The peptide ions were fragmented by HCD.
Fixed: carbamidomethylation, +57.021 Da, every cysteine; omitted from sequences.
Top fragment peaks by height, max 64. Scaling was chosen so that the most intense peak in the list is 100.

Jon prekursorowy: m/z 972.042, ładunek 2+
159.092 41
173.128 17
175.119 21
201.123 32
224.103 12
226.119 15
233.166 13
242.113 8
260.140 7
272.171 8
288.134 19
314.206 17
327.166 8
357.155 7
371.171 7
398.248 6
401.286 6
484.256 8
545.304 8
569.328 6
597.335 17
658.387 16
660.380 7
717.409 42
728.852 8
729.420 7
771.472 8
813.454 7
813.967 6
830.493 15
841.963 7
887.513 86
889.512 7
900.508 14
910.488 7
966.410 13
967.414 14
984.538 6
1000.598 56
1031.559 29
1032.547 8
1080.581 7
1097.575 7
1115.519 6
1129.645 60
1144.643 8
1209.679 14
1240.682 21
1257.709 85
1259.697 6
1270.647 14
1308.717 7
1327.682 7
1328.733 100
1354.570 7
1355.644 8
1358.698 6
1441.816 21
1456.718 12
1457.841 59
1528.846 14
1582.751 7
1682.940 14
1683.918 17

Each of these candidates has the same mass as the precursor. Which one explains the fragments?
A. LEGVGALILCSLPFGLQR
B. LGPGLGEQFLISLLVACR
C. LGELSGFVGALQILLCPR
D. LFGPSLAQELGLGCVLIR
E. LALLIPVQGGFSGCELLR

(D)

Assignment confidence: 0.99
Explained peaks: int SL-CO = 173.13, y1 = 175.12, int SL = 201.12, int GPS-H2O = 224.10, a2 = 233.17, int GPS = 242.11, y3 = 401.29, b5-H2O = 484.26, b6-H2O = 597.34, y5 = 660.38, y6 = 717.41, y15²⁺ = 813.45, y7 = 830.49, y16²⁺ = 841.96, y8 = 887.51, y9 = 1000.60, y10 = 1129.65, y11-NH3 = 1240.68, y11 = 1257.71, y12 = 1328.73, y13 = 1441.82, y14 = 1528.85, y16 = 1682.94